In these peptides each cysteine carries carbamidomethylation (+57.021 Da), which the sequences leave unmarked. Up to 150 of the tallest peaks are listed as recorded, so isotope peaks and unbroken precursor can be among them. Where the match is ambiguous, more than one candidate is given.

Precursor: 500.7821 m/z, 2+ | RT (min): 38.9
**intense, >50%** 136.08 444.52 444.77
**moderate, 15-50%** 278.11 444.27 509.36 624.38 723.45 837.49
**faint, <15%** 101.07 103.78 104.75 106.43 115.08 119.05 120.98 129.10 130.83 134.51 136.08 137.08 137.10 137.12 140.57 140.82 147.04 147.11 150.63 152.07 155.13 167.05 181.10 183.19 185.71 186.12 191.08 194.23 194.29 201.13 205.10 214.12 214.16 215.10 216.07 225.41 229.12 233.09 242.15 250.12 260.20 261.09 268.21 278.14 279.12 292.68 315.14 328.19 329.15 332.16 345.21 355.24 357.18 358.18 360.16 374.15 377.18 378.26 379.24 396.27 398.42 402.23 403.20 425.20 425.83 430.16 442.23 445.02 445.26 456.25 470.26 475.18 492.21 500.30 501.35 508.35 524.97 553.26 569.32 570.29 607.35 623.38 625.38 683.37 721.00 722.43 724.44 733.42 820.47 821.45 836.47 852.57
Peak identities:
- 155.13: y1
- 268.21: y2
- 396.27: y3
- 509.36: y4
- 624.38: y5
- 723.45: y6
- 837.49: y7
- 278.11: b2
- 377.18: b3
- 492.21: b4
- 137.12: y1-H2O
- 378.26: y3-H2O
- 379.24: y3-NH3
- 607.35: y5-NH3
- 820.47: y7-NH3
- 261.09: b2-NH3
- 360.16: b3-NH3
- 475.18: b4-NH3
- 250.12: a2
- 186.12: internal-NV-CO
- 201.13: internal-DI-CO
- 214.12: internal-NV
- 214.16: internal-IQ-CO
- 215.10: internal-VD
- 229.12: internal-DI
- 242.15: internal-IQ
- 328.19: internal-VDI
- 329.15: internal-NVD
- 355.24: internal-IQI
- 357.18: internal-DIQ
- 442.23: internal-NVDI
- 456.25: internal-VDIQ
- 470.26: internal-DIQI
- 101.07: imm. Q
- 136.08: imm. Y
- 137.08: imm. Y iso1
- 279.12: b2 iso1
- 358.18: internal-DIQ iso1
- 625.38: y5 iso1
Candidates, best first:
1. YNVDIQIK[Label:13C(6)15N(2)] | 99%
Mods: a heavy SILAC label on K8; Chemical formula: C39[13C]6H73N9[15N]2O14; Bond coverage: 7 of 7; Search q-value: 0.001; Source protein: Inhibitor of g-type lysozyme (pliG, P76002); Position in protein: 126-133; Observed mass: 999.550 Da

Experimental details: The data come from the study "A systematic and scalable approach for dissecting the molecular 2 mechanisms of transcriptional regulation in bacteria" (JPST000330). The origin of the sample is Escherichia coli. Digestion protease: trypsin. Instrument = LTQ Orbitrap Elite; fragmentation = HCD.